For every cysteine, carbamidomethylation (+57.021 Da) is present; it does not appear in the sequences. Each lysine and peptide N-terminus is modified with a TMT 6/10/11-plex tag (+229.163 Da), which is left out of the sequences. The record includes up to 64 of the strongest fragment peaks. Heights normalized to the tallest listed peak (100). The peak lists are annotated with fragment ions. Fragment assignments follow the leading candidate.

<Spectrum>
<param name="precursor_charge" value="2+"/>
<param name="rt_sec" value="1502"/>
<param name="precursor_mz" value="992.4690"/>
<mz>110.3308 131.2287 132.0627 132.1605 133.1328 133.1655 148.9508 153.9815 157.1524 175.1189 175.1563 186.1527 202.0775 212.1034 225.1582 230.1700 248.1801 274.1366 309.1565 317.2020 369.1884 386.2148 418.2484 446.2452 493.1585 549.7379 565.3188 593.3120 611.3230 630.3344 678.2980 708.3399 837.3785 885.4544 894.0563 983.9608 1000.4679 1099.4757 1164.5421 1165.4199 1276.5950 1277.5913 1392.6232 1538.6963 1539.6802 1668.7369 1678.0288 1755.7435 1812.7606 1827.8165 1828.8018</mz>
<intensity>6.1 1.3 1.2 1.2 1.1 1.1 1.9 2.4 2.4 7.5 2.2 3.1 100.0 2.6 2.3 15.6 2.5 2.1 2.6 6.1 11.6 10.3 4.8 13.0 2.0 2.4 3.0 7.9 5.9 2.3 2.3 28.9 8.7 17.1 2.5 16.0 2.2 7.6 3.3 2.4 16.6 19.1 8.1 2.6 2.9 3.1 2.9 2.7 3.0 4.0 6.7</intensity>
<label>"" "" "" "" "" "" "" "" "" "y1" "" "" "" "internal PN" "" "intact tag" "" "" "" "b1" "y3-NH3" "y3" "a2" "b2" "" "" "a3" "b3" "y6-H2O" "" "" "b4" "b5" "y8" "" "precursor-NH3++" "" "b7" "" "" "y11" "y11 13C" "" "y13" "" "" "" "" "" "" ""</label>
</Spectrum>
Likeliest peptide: SEFN[Deamidated]EFDQQGSVPNR
Reliability: 0.99
Other candidates: nothing close
Chemical formula: C82[13C]4H127N22[15N]O31 | Calculated monoisotopic mass: 1982.9173 Da | Explained intensity: 52% | Cleavages seen: 8 of 14 | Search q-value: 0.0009 | Residues whose order the peaks leave open: F6-D7, Q8-V12, P13-N14

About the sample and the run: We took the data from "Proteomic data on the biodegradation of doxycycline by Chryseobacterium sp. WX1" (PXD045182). Sample organism: Chryseobacterium sp. P567. Experimental condition: strain: WX1; material: cells; time: 24 h; medium: doxycycline degradation medium. Digested with trypsin. Acquisition: HCD on Orbitrap Exploris 480.